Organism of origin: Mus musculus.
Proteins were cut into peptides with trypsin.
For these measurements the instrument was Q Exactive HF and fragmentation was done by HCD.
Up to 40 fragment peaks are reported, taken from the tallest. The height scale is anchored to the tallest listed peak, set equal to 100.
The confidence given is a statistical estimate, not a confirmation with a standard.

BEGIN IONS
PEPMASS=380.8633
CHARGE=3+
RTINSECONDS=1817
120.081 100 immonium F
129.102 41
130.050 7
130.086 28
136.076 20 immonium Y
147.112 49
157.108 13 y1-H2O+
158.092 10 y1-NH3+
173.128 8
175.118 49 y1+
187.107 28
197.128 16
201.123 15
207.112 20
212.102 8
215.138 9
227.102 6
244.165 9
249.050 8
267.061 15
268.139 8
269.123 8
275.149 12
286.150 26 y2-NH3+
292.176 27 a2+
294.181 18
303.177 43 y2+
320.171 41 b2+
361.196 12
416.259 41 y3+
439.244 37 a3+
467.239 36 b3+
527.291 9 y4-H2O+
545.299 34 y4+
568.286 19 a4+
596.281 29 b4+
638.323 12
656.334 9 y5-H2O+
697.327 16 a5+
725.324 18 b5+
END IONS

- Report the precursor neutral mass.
  1139.568 Da, which is the difference m/z − 1.00728 multiplied by 3.

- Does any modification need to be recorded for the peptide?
  No, none to report.

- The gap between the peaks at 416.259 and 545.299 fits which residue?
  Observed difference: 129.040. Matching residue: glutamate (E). Residue mass: 129.043.

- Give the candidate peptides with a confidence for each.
  RYFEEIQR
Probability: 99%

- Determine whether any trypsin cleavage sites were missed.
  Missed cleavage count: 1; located after R1.

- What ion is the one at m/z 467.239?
  m/z 467.239 represents b3+, namely the first 3 residues (RYF), charge 1+.

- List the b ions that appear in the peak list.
  b2, b3, b4 and b5.